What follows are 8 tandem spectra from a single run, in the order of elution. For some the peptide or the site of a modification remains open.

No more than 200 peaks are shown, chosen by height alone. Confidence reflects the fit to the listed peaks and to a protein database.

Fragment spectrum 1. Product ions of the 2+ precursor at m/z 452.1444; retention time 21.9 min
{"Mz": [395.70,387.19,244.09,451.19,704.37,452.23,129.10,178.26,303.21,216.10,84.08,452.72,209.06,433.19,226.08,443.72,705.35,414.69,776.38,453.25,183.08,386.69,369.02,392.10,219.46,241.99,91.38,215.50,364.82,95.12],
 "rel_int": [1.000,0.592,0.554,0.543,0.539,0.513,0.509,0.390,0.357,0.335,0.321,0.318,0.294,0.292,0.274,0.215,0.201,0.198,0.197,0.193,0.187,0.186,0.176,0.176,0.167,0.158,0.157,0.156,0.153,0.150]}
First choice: no confident match
Precursor neutral mass: 902.274 Da

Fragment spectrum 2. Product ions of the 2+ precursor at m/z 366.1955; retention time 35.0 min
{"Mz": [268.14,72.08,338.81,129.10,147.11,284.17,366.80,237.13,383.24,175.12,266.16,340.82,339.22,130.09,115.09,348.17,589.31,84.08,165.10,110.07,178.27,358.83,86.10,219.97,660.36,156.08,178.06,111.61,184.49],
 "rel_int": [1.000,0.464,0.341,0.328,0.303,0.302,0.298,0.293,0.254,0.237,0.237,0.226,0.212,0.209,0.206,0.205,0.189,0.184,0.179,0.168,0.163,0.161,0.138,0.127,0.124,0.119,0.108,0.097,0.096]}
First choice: AATGFHK 0.80; another sequence or form 0.20
Precursor neutral mass: 730.376 Da
Fragment matches:
129.10,y1-H2O
147.11,y1
284.17,y2
266.16,y2-H2O
130.09,y1-NH3
115.09,a2
589.31,y5
84.08,imm K-NH3
110.07,imm H
660.36,y6

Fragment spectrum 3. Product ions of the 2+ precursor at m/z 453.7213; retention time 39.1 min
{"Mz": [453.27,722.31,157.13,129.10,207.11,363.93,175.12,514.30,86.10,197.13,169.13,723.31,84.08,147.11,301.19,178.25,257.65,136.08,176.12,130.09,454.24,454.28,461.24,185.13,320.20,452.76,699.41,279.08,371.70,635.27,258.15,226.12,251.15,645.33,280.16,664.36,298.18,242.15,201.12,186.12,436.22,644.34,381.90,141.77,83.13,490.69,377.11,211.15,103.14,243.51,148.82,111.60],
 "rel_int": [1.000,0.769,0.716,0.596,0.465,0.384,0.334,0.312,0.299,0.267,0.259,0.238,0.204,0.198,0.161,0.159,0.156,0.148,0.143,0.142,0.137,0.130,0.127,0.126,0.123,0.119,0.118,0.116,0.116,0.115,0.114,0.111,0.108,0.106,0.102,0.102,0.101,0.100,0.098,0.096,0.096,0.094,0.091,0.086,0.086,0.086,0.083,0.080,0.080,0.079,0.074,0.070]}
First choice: AISC[+71.0371]DAQK 0.80; another sequence or form 0.20
Precursor neutral mass: 905.428 Da
Fragment matches:
722.31,y6
157.13,a2
129.10,y1-H2O
86.10,imm L/I
723.31,y6 isotope
84.08,imm K-NH3
147.11,y1
130.09,y1-NH3
461.24,y4
185.13,b2
635.27,y5
258.15,y2-NH3
377.11,internal SC[+71.0371]D

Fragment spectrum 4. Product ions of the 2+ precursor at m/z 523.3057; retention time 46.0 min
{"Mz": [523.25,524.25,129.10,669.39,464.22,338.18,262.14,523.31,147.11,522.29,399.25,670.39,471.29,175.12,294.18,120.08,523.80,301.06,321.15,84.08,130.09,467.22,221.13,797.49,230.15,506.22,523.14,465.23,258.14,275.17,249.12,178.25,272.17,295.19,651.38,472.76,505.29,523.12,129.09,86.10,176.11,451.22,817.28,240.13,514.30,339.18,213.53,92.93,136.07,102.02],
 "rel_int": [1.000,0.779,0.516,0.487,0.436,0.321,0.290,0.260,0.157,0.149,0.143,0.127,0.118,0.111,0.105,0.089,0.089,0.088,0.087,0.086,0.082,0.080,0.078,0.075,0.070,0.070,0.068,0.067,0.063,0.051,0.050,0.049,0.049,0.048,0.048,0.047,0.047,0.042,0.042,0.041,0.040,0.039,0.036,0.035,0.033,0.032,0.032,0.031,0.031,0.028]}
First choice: FTKPTPVQK 0.90
Calculated monoisotopic mass: 1044.5968 Da
Mass error: +0.1 ppm
Precursor neutral mass: 1044.597 Da
Fragment matches:
129.10,y1-H2O
669.39,y6
147.11,y1
399.25,y7++
670.39,y6 isotope
471.29,y4
120.08,imm F
84.08,imm K-NH3
130.09,y1-NH3
221.13,a2
797.49,y7
258.14,y2-NH3
275.17,y2
249.12,b2
651.38,y6-H2O
514.30,precursor-H2O++

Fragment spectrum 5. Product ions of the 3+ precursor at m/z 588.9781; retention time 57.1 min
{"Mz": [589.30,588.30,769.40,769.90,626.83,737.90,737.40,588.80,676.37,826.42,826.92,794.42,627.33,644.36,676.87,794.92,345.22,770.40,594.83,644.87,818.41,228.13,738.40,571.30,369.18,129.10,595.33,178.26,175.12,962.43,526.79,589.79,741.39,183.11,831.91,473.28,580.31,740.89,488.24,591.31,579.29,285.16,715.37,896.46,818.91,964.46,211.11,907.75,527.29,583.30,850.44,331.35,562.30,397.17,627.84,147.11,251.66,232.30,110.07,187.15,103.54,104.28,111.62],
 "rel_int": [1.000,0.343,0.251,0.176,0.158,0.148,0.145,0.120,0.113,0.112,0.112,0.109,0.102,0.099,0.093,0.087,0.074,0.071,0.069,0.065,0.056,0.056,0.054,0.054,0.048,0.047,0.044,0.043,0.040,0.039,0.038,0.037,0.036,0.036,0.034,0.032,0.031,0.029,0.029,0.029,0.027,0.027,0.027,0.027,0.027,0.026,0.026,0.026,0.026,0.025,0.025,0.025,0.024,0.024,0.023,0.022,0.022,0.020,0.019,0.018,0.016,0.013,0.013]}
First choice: LNGEVAERPQHLVM(+15.99)R 0.99
Calculated monoisotopic mass: 1763.9101 Da
Mass error: +1.3 ppm
Precursor neutral mass: 1763.912 Da
Fragment matches:
769.40,y13++
769.90,y13++ isotope
626.83,y10++
737.90,y13-CH4SO++ isotope
737.40,y13-CH4SO++
676.37,y11++
826.42,y14++
826.92,y14++ isotope
794.42,y14-CH4SO++
627.33,y10++ isotope
644.36,y11-CH4SO++
676.87,y11++ isotope
794.92,y14-CH4SO++ isotope
770.40,y13++ 2nd isotope
594.83,y10-CH4SO++
644.87,y11-CH4SO++ isotope
228.13,b2
738.40,y13-CH4SO++ 2nd isotope
595.33,y10-CH4SO++ isotope
175.12,y1
526.79,y8++
741.39,y12++ isotope
740.89,y12++
591.31,y9++
285.16,b3
211.11,b2-NH3
527.29,y8++ isotope
583.30,precursor-NH3+++
397.17,b4-NH3
627.84,y10++ 2nd isotope
110.07,imm H

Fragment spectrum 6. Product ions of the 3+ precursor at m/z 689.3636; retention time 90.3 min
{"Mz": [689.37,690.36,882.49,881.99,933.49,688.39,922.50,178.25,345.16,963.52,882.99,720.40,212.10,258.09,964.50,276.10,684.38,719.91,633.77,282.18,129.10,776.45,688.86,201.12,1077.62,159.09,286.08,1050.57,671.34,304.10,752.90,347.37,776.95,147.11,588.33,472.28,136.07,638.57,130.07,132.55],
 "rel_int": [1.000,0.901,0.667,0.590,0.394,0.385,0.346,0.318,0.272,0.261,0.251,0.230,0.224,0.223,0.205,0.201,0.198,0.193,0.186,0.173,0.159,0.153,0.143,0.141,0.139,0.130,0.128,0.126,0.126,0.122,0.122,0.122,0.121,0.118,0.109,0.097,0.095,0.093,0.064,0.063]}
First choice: EC[+71.0371]PNIAGFIKPHIDEALK 0.90
Precursor neutral mass: 2065.069 Da
Fragment matches:
882.49,y16++ isotope
881.99,y16++
922.50,y8
276.10,a2
684.38,y12++
719.91,y13++
129.10,y1-H2O
776.45,y14++
286.08,b2-H2O
304.10,b2
776.95,y14++ isotope
147.11,y1
588.33,y16+++

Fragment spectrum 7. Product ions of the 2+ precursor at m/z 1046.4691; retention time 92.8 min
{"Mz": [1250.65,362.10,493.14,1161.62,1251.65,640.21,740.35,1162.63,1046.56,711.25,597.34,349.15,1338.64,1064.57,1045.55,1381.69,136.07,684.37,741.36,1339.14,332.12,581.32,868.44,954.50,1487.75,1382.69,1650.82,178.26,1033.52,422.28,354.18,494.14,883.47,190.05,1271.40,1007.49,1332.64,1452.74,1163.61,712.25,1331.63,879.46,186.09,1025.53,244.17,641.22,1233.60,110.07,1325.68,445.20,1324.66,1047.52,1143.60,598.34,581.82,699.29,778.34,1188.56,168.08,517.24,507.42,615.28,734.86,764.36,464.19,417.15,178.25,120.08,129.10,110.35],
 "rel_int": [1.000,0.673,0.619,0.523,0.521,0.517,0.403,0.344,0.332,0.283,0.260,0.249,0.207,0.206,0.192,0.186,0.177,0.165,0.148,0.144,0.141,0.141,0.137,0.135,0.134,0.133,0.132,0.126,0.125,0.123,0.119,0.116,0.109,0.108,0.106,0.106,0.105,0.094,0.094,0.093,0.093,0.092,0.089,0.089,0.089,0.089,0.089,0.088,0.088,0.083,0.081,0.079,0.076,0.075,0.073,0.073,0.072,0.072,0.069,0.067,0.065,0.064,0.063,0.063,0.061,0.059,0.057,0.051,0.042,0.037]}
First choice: (+42.01)-M(+15.99)DGMFAMPGAAAGAASPQQPK 0.99
Calculated monoisotopic mass: 2090.9224 Da
Mass error: +0.6 ppm
Precursor neutral mass: 2090.924 Da
Fragment matches:
1250.65,y14
362.10,b3
493.14,b4
1251.65,y14 isotope
640.21,b5
711.25,b6
597.34,y5
1381.69,y15
684.37,y6
954.50,y10
1382.69,y15 isotope
354.18,internal PQQ
494.14,b4 isotope
883.47,y9
190.05,b1
1452.74,y16
712.25,b6 isotope
1025.53,y11
244.17,y2
598.34,y5 isotope
120.08,imm F
129.10,y1-H2O

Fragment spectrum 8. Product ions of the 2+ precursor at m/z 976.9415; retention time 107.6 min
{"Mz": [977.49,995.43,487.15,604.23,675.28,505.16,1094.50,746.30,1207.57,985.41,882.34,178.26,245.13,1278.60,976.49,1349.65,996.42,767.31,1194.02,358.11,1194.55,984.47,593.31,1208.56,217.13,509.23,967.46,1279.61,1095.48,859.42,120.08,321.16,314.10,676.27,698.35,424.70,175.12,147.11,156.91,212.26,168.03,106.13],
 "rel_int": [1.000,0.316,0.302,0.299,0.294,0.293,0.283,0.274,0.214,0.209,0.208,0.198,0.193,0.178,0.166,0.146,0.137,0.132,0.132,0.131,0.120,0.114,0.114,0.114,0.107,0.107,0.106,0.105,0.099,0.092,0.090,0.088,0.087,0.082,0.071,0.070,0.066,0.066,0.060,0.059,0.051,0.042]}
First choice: [+42.0106]-MDSEVAALVIDNGSGMC[+71.0371]K 0.90
Precursor neutral mass: 1951.868 Da
Fragment matches:
995.43,y9
487.15,b4-H2O
604.23,b5
675.28,b6
505.16,b4
1094.50,y10
746.30,b7
1207.57,y11
882.34,y8
1278.60,y12
1349.65,y13
767.31,y7
358.11,b3-H2O
509.23,y4
1279.61,y12 isotope
321.16,y2
676.27,b6 isotope
147.11,y1

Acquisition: Yeast (Saccharomyces cerevisiae) strains expressing HA-tagged Tom40 or a Tom40-18 variant were compared with a pdr5-deletion strain carrying the empty p426-ADH vector, four replicates each. The design likely probes proteins associated with the mitochondrial outer membrane translocase Tom40. Recorded for this sample: organism: Saccharomyces cerevisiae. Digestion of the proteins employed trypsin. Which fragmentation method? HCD.